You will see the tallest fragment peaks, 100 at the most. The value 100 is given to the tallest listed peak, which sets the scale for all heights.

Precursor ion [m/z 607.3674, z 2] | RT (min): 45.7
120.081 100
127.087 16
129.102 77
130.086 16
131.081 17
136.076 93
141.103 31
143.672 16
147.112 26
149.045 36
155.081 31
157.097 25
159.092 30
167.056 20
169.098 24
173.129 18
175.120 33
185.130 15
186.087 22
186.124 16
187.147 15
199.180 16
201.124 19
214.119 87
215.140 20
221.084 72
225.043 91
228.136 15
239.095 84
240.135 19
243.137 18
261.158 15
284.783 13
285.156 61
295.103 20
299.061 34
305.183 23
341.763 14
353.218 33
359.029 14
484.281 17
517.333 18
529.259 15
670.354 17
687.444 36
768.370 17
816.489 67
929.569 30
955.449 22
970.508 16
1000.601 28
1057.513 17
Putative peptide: VNALEAVVLASK - leaning, 80%; VNALEAVVIASK - doubtful, 10%
Mass alone cannot separate the I and L versions.
Observed mass: 1212.720 Da
Identified fragments (first sequence): 129.102: y1-H2O, 130.086: y1-NH3, 147.112: y1, 186.124: a2, 214.119: b2, 285.156: b3, 305.183: y3, 517.333: y5, 687.444: y7, 816.489: y8, 929.569: y9, 1000.601: y10

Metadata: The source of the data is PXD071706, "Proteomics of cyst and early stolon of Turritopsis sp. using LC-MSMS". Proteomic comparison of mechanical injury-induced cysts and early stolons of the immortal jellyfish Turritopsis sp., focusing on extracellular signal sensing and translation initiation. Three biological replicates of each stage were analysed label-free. Sample details: organism: Turritopsis sp; material: early stolon; treatment: mechanical injury. Proteins were digested with trypsin. Recorded with HCD fragmentation (instrument: LTQ Orbitrap).